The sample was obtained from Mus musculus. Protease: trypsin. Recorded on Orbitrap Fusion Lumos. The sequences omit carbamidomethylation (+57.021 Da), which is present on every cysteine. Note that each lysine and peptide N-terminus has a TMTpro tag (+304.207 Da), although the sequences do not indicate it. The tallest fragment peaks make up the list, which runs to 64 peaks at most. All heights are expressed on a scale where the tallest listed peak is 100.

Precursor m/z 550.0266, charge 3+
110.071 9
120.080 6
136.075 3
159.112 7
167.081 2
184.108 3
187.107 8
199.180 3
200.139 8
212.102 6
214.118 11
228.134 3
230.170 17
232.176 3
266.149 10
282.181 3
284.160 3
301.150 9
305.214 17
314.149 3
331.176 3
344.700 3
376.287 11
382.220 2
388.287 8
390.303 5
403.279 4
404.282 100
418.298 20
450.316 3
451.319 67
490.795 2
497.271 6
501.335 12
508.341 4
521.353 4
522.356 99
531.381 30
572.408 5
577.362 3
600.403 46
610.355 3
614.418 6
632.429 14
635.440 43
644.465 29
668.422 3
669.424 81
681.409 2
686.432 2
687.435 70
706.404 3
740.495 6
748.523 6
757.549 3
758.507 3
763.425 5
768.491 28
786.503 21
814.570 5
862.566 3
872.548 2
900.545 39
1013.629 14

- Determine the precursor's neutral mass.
  1647.058 Da. Working: subtract the proton mass 1.00728 from the m/z, then multiply by 3.

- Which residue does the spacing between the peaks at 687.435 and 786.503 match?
  A difference of 99.068 is observed; it matches valine (V), residue mass 99.068.

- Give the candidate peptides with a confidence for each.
    VPVSVNLLAK | 0.99

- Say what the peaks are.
  - VS-CO internal, 159.112
- VS internal, 187.107
- NL-CO internal, 200.139
- VN internal, 214.118
- NL internal, 228.134
- PVS-H2O internal, 266.149
- PVS internal, 284.160
- SVN internal, 301.150
- cleaved tag, 305.214
- a1, 376.287
- b1, 404.282
- y1, 451.319
- PVSVN internal, 497.271
- b2, 501.335
- y2, 522.356
- a3, 572.408
- b3, 600.403
- PVSVNL internal, 610.355
- y3, 635.440
- b4-H2O, 669.424
- b4, 687.435
- y4, 748.523
- a5, 758.507
- b5-H2O, 768.491
- b5, 786.503
- y5, 862.566
- a6, 872.548
- b6, 900.545
- b7, 1013.629

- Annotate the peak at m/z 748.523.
  The ion observed at m/z 748.523 is y4. It represents the last 4 residues (LLAK), charge 1+.

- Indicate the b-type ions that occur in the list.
  b1, b2, b3, b4, b5, b6 and b7.

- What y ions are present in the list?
  y1, y2, y3, y4 and y5.